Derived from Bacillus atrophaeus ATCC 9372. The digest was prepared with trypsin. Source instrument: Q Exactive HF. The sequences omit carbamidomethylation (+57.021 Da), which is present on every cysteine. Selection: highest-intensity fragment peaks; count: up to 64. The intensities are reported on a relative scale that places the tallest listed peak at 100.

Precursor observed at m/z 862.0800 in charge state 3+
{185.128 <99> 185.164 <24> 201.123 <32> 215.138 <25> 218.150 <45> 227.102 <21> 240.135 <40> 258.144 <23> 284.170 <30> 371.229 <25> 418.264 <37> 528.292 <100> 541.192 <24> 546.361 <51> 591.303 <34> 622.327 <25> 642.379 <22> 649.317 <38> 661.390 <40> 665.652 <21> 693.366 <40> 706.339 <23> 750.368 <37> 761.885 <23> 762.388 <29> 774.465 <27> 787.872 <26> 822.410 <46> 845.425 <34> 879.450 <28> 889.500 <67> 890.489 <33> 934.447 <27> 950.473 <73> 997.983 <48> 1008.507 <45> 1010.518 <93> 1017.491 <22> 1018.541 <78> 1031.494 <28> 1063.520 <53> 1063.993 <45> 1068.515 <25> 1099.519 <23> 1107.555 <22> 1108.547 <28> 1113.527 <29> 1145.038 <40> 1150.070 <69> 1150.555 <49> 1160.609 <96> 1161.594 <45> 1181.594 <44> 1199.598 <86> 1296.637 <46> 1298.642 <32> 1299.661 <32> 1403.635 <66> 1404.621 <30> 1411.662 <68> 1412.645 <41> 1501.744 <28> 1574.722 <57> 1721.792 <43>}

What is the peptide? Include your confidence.
KELYDTIFYDDYEDLDKSIAK
Confidence: 99%

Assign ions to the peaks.
185.13 = IA internal; 201.12 = y(2)-17; 215.14 = TI internal; 218.15 = y(2); 240.14 = b(2)-18; 258.14 = b(2); 371.23 = b(3); 418.26 = y(4); 541.19 = FYDD internal; 546.36 = y(5); 591.30 = y(10)^2; 649.32 = b(5); 661.39 = y(6); 706.34 = y(12)^2; 750.37 = b(6); 774.47 = y(7); 787.87 = y(13)^2; 889.50 = y(8); 1010.52 = b(8); 1018.54 = y(9); 1181.59 = y(10); 1296.64 = y(11); 1403.64 = b(11); 1411.66 = y(12); 1574.72 = y(13); 1721.79 = y(14)

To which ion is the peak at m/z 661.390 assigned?
m/z 661.390 is due to y(6), that is, the last 6 residues (DKSIAK), charge 1+.

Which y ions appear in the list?
y2, y4, y5, y6, y7, y8, y9, y10, y11, y12, y13 and y14.